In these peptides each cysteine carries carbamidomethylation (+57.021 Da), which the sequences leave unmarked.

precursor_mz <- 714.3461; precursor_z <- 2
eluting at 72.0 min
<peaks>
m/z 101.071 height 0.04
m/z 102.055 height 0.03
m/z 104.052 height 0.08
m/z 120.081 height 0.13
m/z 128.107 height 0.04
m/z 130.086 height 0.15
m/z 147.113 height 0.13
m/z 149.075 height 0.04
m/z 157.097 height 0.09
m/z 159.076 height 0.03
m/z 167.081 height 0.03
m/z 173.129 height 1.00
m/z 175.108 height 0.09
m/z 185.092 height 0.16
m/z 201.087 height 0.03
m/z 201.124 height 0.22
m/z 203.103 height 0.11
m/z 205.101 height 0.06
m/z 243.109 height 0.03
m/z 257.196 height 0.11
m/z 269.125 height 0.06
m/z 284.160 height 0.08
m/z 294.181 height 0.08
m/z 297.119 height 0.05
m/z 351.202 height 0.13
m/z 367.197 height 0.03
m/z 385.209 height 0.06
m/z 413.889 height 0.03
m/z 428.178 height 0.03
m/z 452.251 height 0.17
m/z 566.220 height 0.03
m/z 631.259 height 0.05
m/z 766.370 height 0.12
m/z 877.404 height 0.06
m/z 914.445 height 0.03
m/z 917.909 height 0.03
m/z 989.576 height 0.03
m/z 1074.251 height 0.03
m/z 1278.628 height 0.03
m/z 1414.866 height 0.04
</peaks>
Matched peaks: y1 +K (147.113) | y2 +F (294.181) | y3 +G (351.202) | y4 +T (452.251) | y8 (766.370) | b2 +SI (201.124) | y1-NH3 (130.086) | y9-NH3 (877.404) | b3-H2O (284.160) | b4-H2O (385.209) | a2 (173.129) | internal TG (159.076) | internal TT-CO (175.108) | internal TT-H2O (185.092) | internal AE (201.087) | internal TT (203.103) | internal QGG (243.109) | immonium Q (101.071) | immonium E (102.055) | immonium M (104.052) | immonium F (120.081)
Ranking:
  SITTMQGGAETGFK (90%)
Modified residues: none
Chemical formula: C60H98N16O22S
Protein: Actin-modulator (MGAL_10B082711, A0A8B6HGI4)
Observed mass: 1426.678 Da
Order taken from the database: S1-I2, T3-Q6, G7-E10

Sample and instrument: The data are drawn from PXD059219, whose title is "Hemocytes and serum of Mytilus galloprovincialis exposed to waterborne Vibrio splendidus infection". The sample comes from Mytilus galloprovincialis. Proteolysis: trypsin. Measurements were performed with LTQ Orbitrap Elite as the instrument.